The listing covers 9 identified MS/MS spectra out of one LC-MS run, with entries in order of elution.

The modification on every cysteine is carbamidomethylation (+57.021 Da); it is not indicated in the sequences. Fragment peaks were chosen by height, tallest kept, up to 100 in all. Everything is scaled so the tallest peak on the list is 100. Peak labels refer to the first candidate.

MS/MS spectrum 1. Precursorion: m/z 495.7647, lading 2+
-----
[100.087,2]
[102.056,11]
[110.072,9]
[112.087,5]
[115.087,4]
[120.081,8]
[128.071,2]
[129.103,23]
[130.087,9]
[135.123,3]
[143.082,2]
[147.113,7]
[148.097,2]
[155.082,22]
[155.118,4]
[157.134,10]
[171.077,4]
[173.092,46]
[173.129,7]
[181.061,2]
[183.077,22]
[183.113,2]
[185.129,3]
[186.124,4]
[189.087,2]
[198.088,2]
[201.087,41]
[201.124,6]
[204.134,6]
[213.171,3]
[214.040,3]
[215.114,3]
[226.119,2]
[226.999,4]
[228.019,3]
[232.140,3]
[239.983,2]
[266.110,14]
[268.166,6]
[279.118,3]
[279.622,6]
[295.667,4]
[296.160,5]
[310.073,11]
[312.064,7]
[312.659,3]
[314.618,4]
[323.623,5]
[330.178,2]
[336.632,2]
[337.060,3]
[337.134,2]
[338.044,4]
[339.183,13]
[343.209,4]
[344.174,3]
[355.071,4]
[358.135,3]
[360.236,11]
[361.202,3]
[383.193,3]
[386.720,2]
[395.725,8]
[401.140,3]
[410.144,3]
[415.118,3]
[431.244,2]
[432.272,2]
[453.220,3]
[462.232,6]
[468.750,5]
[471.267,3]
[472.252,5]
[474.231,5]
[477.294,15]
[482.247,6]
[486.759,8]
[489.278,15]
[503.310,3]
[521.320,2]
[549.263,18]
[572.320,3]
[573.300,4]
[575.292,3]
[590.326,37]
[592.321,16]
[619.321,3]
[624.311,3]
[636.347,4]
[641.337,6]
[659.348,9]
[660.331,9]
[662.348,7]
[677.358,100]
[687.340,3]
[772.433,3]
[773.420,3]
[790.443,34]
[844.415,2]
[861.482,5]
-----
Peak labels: 147.113 is y1 +K | 204.134 is y2 +G | 360.236 is y3 +R | 489.278 is y4 +E | 590.326 is y5 +T | 295.667 is y5++ | 677.358 is y6 +S | 339.183 is y6++ | 790.443 is y7 +L | 395.725 is y7++ | 861.482 is y8 +A | 431.244 is y8++ | 201.087 is b2 +EA | 844.415 is b8 | 129.103 is y1-H2O | 130.087 is y1-NH3 | 186.124 is y2-H2O | 343.209 is y3-NH3 | 471.267 is y4-H2O | 472.252 is y4-NH3 | 572.320 is y5-H2O | 573.300 is y5-NH3 | 659.348 is y6-H2O | 660.331 is y6-NH3 | 330.178 is y6-H2O++ | 772.433 is y7-H2O | 773.420 is y7-NH3 | 386.720 is y7-H2O++ | 183.077 is b2-H2O | 296.160 is b3-H2O | 383.193 is b4-H2O | 102.056 is a1 | 173.092 is a2 | 486.759 is prec-H2O++ | 157.134 is int AL-CO | 171.077 is int ST-H2O | 173.129 is int LS-CO | 183.113 is int LS-H2O | 185.129 is int AL | 189.087 is int ST | 201.124 is int LS | 474.231 is int STER | 112.087 is imm. R-NH3
Suggested sequence: EALSTERGK
Estimated confidence: secure, 99%
Calculated mass: 989.5142 Da; Backbone bonds with an ion: 8 of 8; Taxon: Mus musculus

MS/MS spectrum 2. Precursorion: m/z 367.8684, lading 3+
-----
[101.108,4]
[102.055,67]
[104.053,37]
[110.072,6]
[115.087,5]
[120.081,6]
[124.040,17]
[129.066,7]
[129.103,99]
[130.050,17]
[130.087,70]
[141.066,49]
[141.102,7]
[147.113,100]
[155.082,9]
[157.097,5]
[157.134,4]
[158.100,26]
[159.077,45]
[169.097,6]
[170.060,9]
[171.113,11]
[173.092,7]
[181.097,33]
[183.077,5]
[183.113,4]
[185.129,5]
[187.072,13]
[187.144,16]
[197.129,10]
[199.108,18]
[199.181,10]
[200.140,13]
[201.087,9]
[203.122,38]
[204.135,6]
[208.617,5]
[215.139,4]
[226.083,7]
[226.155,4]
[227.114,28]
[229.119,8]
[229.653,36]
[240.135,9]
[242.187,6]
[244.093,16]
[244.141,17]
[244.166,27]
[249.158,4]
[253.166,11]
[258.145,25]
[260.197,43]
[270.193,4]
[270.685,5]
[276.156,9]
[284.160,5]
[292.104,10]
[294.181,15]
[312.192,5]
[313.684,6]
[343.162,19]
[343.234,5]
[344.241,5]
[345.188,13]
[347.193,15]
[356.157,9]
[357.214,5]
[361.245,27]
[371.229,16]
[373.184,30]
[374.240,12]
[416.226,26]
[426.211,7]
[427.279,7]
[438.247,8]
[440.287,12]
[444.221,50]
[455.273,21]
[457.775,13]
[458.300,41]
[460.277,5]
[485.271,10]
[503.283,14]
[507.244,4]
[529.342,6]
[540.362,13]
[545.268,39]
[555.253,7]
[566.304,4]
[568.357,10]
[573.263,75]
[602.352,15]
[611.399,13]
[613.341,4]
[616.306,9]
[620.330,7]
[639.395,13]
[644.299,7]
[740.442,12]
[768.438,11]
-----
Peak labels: 147.113 is y1 +K | 260.197 is y2 +L | 361.245 is y3 +T | 458.300 is y4 +P | 229.653 is y4++ | 244.141 is b2 +SR | 373.184 is b3 +E | 444.221 is b4 +A | 573.263 is b5 +E | 644.299 is b6 +A | 129.103 is y1-H2O | 130.087 is y1-NH3 | 242.187 is y2-H2O | 343.234 is y3-H2O | 440.287 is y4-H2O | 227.114 is b2-NH3 | 356.157 is b3-NH3 | 426.211 is b4-H2O | 555.253 is b5-H2O | 345.188 is a3 | 416.226 is a4 | 545.268 is a5 | 616.306 is a6 | 294.181 is int PTL-H2O | 312.192 is int PTL | 101.108 is imm. K | 102.055 is imm. E
Suggested sequence: SREAEAPTLK
Estimated confidence: secure, 99%
Calculated mass: 1100.5826 Da; Backbone bonds with an ion: 8 of 9; Taxon: Mus musculus

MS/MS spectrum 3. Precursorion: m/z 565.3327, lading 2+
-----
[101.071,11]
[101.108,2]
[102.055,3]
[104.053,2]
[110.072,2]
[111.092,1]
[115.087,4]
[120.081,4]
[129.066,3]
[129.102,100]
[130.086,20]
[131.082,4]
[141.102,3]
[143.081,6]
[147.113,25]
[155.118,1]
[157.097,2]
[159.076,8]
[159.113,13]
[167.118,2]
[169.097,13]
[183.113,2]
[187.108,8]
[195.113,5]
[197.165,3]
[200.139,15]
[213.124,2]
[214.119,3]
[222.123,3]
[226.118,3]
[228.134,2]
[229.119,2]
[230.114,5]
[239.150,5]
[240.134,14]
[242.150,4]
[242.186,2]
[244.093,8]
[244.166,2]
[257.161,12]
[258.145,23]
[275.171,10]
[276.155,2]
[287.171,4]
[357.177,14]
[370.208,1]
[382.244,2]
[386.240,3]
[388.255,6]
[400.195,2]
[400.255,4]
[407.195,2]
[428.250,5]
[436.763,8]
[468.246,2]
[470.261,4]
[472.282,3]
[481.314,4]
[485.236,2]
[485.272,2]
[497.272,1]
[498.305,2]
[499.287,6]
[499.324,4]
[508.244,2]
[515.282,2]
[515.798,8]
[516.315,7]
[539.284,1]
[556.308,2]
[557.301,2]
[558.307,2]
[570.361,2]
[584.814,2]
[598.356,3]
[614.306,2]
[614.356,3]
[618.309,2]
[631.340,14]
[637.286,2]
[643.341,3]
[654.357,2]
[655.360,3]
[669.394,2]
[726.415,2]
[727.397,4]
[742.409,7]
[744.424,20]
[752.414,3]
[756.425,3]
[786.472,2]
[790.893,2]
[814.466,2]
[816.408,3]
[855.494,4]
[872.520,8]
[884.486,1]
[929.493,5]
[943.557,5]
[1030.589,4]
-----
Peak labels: 147.113 is y1 +K | 275.171 is y2 +Q | 388.255 is y3 +L | 516.315 is y4 +Q | 631.340 is y5 +D | 744.424 is y6 +I | 872.520 is y7 +K | 436.763 is y7++ | 943.557 is y8 +A | 472.282 is y8++ | 1030.589 is y9 +S | 515.798 is y9++ | 187.108 is b2 +VS | 258.145 is b3 +A | 386.240 is b4 +K | 499.324 is b5 +I | 614.356 is b6 +D | 742.409 is b7 +Q | 855.494 is b8 +L | 428.250 is b8++ | 129.102 is y1-H2O | 130.086 is y1-NH3 | 257.161 is y2-H2O | 498.305 is y4-H2O | 499.287 is y4-NH3 | 726.415 is y6-H2O | 727.397 is y6-NH3 | 169.097 is b2-H2O | 240.134 is b3-H2O | 481.314 is b5-H2O | 159.113 is a2 | 131.082 is int SA-CO | 159.076 is int SA | 200.139 is int AK | 229.119 is int ID | 242.150 is int QL | 242.186 is int KI | 244.093 is int DQ | 287.171 is int SAK | 357.177 is int IDQ | 370.208 is int QLQ | 400.255 is int SAKI | 470.261 is int IDQL | 485.236 is int DQLQ | 485.272 is int KIDQ | 101.071 is imm. Q | 101.108 is imm. K
Suggested sequence: VSAKIDQLQK
Estimated confidence: secure, 99%
Calculated mass: 1128.6503 Da; Backbone bonds with an ion: 9 of 9; Taxon: Mus musculus

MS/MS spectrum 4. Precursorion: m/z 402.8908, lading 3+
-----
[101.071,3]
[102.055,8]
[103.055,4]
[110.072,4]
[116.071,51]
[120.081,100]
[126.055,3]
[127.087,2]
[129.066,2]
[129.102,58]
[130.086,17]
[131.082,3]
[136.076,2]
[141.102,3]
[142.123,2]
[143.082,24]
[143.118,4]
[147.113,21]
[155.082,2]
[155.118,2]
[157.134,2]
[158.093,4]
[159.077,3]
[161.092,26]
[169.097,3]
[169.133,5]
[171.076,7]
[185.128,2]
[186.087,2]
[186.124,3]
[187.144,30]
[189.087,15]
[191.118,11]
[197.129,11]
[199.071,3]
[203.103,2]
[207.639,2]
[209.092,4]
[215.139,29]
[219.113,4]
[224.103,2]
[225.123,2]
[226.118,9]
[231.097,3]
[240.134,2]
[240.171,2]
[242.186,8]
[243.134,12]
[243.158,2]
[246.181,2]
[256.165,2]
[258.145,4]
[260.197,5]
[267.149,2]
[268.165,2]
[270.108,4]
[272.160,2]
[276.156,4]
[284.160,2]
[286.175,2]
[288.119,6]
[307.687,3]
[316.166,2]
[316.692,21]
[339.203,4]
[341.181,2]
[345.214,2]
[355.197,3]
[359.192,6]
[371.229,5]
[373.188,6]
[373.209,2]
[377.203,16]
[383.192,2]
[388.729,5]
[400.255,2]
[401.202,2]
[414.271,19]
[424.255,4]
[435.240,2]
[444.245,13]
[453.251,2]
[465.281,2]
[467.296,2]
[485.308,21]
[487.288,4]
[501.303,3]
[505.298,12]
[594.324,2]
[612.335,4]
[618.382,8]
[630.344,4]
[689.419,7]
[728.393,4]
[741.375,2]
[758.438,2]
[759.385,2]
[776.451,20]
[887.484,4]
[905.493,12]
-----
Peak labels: 147.113 is y1 +K | 276.156 is y2 +E | 377.203 is y3 +T | 505.298 is y4 +K | 618.382 is y5 +L | 689.419 is y6 +A | 345.214 is y6++ | 776.451 is y7 +S | 388.729 is y7++ | 905.493 is y8 +E | 453.251 is y8++ | 189.087 is b2 +ST | 129.102 is y1-H2O | 130.086 is y1-NH3 | 258.145 is y2-H2O | 359.192 is y3-H2O | 487.288 is y4-H2O | 758.438 is y7-H2O | 887.484 is y8-H2O | 444.245 is y8-H2O++ | 171.076 is b2-H2O | 284.160 is b3-H2O | 161.092 is a2 | 270.108 is int ESA-H2O | 272.160 is int SAL | 288.119 is int ESA | 400.255 is int SALK | 401.202 is int IESA | 414.271 is int ALKT | 102.055 is imm. E
Suggested sequence: STIESALKTEK
Estimated confidence: secure, 99%
Calculated mass: 1205.6503 Da; Backbone bonds with an ion: 9 of 10; Taxon: Mus musculus

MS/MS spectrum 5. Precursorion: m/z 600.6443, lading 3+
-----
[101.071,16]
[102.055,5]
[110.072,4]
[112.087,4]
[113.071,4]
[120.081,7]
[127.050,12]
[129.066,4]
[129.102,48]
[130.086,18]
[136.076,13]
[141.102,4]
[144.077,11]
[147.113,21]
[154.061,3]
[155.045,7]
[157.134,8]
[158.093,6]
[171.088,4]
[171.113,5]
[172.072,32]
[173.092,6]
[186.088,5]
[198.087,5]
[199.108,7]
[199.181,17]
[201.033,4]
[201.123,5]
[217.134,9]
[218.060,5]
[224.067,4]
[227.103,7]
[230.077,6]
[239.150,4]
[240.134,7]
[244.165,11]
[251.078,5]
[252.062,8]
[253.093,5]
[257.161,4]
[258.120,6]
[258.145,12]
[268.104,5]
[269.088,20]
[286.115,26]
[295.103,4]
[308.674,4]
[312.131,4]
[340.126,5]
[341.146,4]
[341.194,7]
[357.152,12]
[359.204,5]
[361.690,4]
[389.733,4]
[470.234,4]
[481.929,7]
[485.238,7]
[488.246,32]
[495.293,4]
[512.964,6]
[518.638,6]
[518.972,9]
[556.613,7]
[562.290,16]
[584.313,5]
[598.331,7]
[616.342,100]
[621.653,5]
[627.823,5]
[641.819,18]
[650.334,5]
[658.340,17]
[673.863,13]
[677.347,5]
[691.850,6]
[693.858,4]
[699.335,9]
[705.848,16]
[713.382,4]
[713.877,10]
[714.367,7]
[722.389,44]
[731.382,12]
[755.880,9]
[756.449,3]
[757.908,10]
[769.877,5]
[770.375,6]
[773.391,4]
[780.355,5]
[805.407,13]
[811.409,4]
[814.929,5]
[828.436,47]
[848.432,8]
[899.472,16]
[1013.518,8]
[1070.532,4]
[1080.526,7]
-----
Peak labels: 147.113 is y1 +K | 616.342 is y5 | 308.674 is y5++ | 673.863 is y11++ | 722.389 is y12++ +P | 757.908 is y13++ +A | 814.929 is y14++ +N | 172.072 is b2 +NG | 286.115 is b3 +N | 357.152 is b4 +A | 129.102 is y1-H2O | 130.086 is y1-NH3 | 258.145 is y2-H2O | 598.331 is y5-H2O | 713.382 is y12-H2O++ | 713.877 is y12-NH3++ | 154.061 is b2-H2O | 155.045 is b2-NH3 | 268.104 is b3-H2O | 269.088 is b3-NH3 | 340.126 is b4-NH3 | 144.077 is a2 | 258.120 is a3 | 341.194 is int PSR | 470.234 is int PSRE | 101.071 is imm. Q | 102.055 is imm. E | 112.087 is imm. R-NH3 | 120.081 is imm. F
Suggested sequence: NGNAPFAQRIDPSREK
Estimated confidence: probable, 90%
Calculated mass: 1798.9074 Da; Backbone bonds with an ion: 6 of 15; Taxon: Mus musculus

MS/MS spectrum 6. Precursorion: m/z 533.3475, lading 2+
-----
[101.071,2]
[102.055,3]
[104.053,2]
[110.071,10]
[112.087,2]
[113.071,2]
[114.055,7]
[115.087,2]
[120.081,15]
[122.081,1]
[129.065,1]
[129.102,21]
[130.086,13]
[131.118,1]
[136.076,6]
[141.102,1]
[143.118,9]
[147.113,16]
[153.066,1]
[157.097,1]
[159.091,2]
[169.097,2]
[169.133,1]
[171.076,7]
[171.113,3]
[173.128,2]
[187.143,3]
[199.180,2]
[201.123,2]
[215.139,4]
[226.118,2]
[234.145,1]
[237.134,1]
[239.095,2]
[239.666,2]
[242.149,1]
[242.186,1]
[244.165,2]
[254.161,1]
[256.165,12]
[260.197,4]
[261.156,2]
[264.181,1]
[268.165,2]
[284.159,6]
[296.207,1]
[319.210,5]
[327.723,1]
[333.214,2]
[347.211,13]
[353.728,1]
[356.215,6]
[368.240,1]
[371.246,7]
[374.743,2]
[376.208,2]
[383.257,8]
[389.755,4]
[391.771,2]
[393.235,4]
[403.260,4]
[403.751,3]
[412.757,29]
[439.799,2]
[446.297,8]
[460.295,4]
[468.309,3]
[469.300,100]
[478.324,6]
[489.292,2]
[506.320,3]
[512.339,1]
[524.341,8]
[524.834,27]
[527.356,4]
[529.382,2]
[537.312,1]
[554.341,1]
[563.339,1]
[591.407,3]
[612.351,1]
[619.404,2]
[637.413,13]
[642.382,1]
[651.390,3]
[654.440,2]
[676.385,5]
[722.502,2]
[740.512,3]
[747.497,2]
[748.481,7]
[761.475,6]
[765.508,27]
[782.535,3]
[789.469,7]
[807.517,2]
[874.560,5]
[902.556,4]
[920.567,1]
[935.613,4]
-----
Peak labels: 147.113 is y1 +K | 260.197 is y2 +I | 529.382 is y4 +RI | 782.535 is y6 +PR | 391.771 is y6++ | 114.055 is b1 +(ac)-A | 171.076 is b2 +G | 284.159 is b3 +L | 537.312 is b5 +PR | 347.211 is b6++ +R | 403.751 is b7++ +I | 460.295 is b8++ +I | 129.102 is y1-H2O | 130.086 is y1-NH3 | 242.186 is y2-H2O | 765.508 is y6-NH3 | 383.257 is y6-NH3++ | 439.799 is y7-NH3++ | 935.613 is y8-NH3 | 468.309 is y8-NH3++ | 153.066 is b2-H2O | 676.385 is b6-NH3 | 789.469 is b7-NH3 | 902.556 is b8-NH3 | 256.165 is a3 | 524.341 is prec-H2O++ | 524.834 is prec-NH3++ | 268.165 is int GLP | 112.087 is imm. R-NH3
Suggested sequence: (ac)-AGLPRRIIK
Estimated confidence: secure, 99%
Calculated mass: 1064.6818 Da; Backbone bonds with an ion: 7 of 8; Taxon: Mus musculus

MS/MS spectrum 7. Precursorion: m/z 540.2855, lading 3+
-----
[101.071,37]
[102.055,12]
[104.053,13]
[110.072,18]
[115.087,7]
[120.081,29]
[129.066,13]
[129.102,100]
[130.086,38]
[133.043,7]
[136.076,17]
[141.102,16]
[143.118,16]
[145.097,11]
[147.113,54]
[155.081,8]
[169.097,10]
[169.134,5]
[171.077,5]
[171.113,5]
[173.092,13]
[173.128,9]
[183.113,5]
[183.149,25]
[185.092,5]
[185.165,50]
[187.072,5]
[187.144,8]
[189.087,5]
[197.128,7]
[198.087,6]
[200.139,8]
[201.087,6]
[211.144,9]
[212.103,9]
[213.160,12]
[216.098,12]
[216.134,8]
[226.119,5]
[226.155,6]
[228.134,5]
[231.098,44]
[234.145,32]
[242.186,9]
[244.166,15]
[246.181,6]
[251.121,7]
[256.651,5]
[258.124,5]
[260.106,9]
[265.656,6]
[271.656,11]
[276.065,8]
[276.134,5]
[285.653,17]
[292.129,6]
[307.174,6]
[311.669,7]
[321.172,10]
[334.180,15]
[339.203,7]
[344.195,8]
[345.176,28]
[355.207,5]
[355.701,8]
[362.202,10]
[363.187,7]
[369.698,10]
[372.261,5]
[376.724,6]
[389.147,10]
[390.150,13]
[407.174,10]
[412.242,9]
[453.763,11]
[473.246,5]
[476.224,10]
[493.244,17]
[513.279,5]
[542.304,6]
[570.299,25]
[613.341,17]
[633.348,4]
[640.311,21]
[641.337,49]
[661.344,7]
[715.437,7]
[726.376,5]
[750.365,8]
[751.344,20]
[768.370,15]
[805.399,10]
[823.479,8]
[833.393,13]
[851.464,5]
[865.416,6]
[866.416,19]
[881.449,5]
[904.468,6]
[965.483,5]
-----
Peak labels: 147.113 is y1 +K | 234.145 is y2 +S | 362.202 is y3 +Q | 493.244 is y4 +M | 640.311 is y5 +F | 768.370 is y6 +Q | 881.449 is y7 +L | 169.097 is b2 +AP | 513.279 is b5 +TRS | 641.337 is b6 +Q | 321.172 is b6++ | 369.698 is b7++ +P | 129.102 is y1-H2O | 130.086 is y1-NH3 | 216.134 is y2-H2O | 344.195 is y3-H2O | 345.176 is y3-NH3 | 173.092 is y3-NH3++ | 750.365 is y6-H2O | 751.344 is y6-NH3 | 141.102 is a2 | 613.341 is a6 | 339.203 is int QPL | 355.207 is int PTR | 407.174 is int QFM | 473.246 is int TRSQ | 570.299 is int PTRSQ | 101.071 is imm. Q | 104.053 is imm. M | 120.081 is imm. F
Suggested sequence: APTRSQPLQFMQSK
Estimated confidence: secure, 99%
Calculated mass: 1617.8297 Da; Backbone bonds with an ion: 10 of 13; Taxon: Mus musculus

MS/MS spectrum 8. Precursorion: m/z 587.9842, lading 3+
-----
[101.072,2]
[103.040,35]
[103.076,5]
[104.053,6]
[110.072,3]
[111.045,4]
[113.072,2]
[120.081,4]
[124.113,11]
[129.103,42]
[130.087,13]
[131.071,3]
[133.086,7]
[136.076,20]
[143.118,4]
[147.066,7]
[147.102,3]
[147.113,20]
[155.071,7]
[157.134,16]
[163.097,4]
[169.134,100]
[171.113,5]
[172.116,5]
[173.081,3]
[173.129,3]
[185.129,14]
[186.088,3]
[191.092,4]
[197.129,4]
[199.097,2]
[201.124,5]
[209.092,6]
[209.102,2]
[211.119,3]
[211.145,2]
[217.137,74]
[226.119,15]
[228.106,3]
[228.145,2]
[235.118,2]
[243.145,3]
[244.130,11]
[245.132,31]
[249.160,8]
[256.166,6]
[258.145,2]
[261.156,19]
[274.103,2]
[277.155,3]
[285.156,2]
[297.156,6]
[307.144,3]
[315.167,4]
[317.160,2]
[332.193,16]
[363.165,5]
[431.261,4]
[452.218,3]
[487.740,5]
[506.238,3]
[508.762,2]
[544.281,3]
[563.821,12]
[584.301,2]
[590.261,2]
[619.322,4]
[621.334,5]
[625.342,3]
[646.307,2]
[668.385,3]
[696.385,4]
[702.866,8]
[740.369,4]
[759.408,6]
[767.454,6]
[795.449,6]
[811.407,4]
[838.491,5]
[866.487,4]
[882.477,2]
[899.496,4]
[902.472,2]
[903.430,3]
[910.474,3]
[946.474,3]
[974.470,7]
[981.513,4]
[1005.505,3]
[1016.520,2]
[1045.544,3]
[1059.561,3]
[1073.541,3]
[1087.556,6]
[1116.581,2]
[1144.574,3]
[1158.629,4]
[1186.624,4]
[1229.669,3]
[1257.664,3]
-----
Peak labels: 147.113 is y1 +K | 261.156 is y2 +N | 332.193 is y3 +A | 431.261 is y4 +V | 899.496 is y9 | 563.821 is y11++ +AR | 621.334 is y12++ +D | 702.866 is y13++ +Y | 759.408 is y14++ +I | 245.132 is b2 +LM | 129.103 is y1-H2O | 130.087 is y1-NH3 | 243.145 is y2-H2O | 244.130 is y2-NH3 | 315.167 is y3-NH3 | 882.477 is y9-NH3 | 217.137 is a2 | 285.156 is int VNA | 506.238 is int YDAR | 104.053 is imm. M | 136.076 is imm. Y
Suggested sequence: LMIYDARPSVNAVANK
Estimated confidence: secure, 99%
Calculated mass: 1760.9243 Da; Backbone bonds with an ion: 9 of 15

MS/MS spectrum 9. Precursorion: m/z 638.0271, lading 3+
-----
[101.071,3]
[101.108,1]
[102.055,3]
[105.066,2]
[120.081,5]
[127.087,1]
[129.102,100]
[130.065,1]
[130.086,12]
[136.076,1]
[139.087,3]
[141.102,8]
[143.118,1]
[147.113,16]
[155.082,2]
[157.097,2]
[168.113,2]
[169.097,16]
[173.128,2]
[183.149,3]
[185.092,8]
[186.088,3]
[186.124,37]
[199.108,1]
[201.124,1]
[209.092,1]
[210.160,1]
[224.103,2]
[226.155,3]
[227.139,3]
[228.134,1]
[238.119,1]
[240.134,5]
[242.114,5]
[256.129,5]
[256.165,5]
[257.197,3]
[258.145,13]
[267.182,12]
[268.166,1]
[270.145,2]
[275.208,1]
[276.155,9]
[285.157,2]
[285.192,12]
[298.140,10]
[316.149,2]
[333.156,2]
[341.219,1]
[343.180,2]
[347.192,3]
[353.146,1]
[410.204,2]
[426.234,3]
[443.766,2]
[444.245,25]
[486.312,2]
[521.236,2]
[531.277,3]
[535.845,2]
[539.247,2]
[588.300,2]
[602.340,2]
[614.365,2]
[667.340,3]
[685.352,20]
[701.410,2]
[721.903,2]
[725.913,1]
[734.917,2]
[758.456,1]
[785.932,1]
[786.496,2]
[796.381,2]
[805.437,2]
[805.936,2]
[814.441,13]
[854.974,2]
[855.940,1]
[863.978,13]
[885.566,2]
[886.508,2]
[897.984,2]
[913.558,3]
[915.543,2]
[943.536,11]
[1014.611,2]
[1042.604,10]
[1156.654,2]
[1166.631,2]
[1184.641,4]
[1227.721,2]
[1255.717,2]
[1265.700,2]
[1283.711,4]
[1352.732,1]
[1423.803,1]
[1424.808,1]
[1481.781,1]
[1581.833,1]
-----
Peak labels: 147.113 is y1 +K | 276.155 is y2 +E | 347.192 is y3 +A | 444.245 is y4 +P | 531.277 is y5 +S | 588.300 is y6 +G | 685.352 is y7 +P | 343.180 is y7++ | 721.903 is y13++ | 785.932 is y14++ +Q | 814.441 is y15++ +G | 863.978 is y16++ +V | 186.124 is b2 +GK | 285.192 is b3 +V | 443.766 is b8++ | 1227.721 is b11 +LVE | 614.365 is b11++ | 734.917 is b14++ +PGS | 129.102 is y1-H2O | 130.086 is y1-NH3 | 258.145 is y2-H2O | 426.234 is y4-H2O | 667.340 is y7-H2O | 796.381 is y8-H2O | 805.437 is y15-H2O++ | 805.936 is y15-NH3++ | 854.974 is y16-H2O++ | 168.113 is b2-H2O | 169.097 is b2-NH3 | 267.182 is b3-H2O | 268.166 is b3-NH3 | 725.913 is b14-H2O++ | 257.197 is a3 | 127.087 is int PG-CO | 155.082 is int PG | 157.097 is int VG | 185.092 is int SP | 186.088 is int GQ | 224.103 is int PGS-H2O | 238.119 is int SPA-H2O | 242.114 is int PGS | 256.129 is int SPA | 285.157 is int VGQ | 298.140 is int PAE | 333.156 is int GQF | 410.204 is int PGSPA | 539.247 is int PGSPAE | 101.071 is imm. Q | 101.108 is imm. K | 102.055 is imm. E | 120.081 is imm. F
Suggested sequence: GKVGQFIRLVEPGSPAEK
Estimated confidence: secure, 99%
Calculated mass: 1911.0578 Da; Backbone bonds with an ion: 12 of 17

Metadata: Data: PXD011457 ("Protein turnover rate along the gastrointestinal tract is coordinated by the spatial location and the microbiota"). Biological source: Mus musculus. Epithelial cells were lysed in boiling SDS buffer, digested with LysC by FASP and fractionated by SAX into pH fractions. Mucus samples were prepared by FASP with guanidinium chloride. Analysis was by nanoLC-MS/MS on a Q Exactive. Recorded for this sample: fraction: SAX fraction pH 11. For these spectra the fragmentation method was HCD.